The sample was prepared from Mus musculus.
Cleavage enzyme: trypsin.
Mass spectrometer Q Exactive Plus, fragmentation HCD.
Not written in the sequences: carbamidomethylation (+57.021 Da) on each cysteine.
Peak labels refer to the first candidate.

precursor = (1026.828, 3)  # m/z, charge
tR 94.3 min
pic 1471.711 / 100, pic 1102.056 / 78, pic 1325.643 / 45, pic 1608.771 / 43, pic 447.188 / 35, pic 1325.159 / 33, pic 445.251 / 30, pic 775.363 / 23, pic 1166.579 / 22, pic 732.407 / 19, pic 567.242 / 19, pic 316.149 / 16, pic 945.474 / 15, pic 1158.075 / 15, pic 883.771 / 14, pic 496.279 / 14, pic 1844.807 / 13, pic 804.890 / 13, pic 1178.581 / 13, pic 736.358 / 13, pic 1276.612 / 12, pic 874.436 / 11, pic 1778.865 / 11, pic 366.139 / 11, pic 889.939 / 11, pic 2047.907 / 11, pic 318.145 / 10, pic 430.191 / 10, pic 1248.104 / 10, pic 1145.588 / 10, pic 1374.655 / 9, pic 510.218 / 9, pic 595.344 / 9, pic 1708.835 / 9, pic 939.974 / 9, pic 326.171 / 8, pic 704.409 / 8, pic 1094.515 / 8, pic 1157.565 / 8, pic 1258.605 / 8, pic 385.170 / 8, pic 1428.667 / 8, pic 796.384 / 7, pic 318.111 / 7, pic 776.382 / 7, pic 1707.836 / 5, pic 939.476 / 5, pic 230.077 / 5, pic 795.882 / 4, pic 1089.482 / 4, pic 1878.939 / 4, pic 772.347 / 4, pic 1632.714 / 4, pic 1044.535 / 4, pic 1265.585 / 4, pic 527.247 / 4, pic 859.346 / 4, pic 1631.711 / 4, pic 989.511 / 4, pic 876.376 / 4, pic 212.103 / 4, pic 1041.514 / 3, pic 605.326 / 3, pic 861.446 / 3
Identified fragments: {"y16": 1471.711, "y23^2": 1102.056, "y17": 1608.771, "int PGYE": 447.188, "y27^2": 1325.159, "y4": 445.251, "y8": 775.363, "y24^2": 1166.579, "b6-17": 567.242, "b3": 316.149, "y10": 945.474, "y24-17^2": 1158.075, "int PEVVA": 496.279, "y17^2": 804.890, "y16^2": 736.358, "y26^2": 1276.612, "y9": 874.436, "y19": 1778.865, "y19^2": 889.939, "int PGY": 318.145, "b4": 430.191, "y25^2": 1248.104, "y12": 1145.588, "y15": 1374.655, "b5-17": 510.218, "int PEVVAV": 595.344, "y18 M+1": 1708.835, "y20^2 M+1": 939.974, "int PEV": 326.171, "b22-17^2": 1094.515, "y24-18^2": 1157.565, "y17-17^2": 796.384, "y18": 1707.836, "y20^2": 939.476, "int DN": 230.077, "b15-17^2": 795.882, "y11": 1044.535, "b5": 527.247, "b8-17": 859.346, "b8": 876.376, "int NP": 212.103}
Candidate: SIDNPGYEPEVVAVHPGGDTVAVGGTDGNVR [0.99]
Elemental formula: C131H204N38O48 | Calculated mass: 3077.4690 Da | Share of listed intensity explained: 76% | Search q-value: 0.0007 | Protein: WD repeat-containing protein 1 (Wdr1, O88342) | Observed mass: 3077.462 Da | Cleavage: one end was not made by the enzyme